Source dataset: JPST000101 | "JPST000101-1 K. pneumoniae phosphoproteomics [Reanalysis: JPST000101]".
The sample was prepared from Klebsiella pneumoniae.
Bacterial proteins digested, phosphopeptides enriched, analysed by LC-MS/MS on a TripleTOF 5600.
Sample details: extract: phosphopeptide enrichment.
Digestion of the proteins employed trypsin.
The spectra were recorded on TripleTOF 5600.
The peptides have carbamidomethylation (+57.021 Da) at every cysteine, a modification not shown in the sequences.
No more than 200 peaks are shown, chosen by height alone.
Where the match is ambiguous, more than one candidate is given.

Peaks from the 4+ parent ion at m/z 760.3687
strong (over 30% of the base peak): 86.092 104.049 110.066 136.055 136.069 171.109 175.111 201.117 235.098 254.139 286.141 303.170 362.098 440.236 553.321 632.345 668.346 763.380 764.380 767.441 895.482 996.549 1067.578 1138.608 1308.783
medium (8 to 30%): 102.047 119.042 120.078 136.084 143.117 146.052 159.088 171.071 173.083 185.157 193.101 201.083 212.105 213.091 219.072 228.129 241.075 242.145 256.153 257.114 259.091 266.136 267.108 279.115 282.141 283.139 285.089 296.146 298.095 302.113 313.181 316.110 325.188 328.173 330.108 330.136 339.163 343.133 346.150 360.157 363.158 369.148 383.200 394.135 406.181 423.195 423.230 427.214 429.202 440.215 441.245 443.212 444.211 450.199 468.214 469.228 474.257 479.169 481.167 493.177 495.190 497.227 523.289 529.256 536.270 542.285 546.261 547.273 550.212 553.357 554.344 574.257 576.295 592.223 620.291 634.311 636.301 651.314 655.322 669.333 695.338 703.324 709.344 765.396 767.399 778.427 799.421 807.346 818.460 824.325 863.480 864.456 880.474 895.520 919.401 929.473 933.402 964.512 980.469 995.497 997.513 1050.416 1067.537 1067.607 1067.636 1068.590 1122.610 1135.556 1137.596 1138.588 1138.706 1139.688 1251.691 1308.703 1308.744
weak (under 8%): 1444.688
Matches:
1. IVDDMFDTMYAEEGIGLAATQVDIHQR - 90%
Formula: C131H204N34O45S2 | Monoisotopic mass: 3037.4161 Da | Mass error: +9.7 ppm | Share of listed intensity explained: 15% | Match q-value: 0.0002 | Neutral mass: 3037.446 Da | Order not shown by the fragments: I1-D4, F6-I15, A19-T20, Q21-V22, H25-R27
Fragment matches:
y3-NH3++	212.105
y3	440.236
b4	443.212
a5	546.261
y4	553.321
b5	574.257
y5-NH3	651.314
y5	668.346
b6-H2O	703.324
y7	895.482
b8-H2O	919.401
b9-H2O	1050.416
y9	1067.578
y9 iso1	1068.590
y10	1138.588
y11	1251.691
y12	1308.703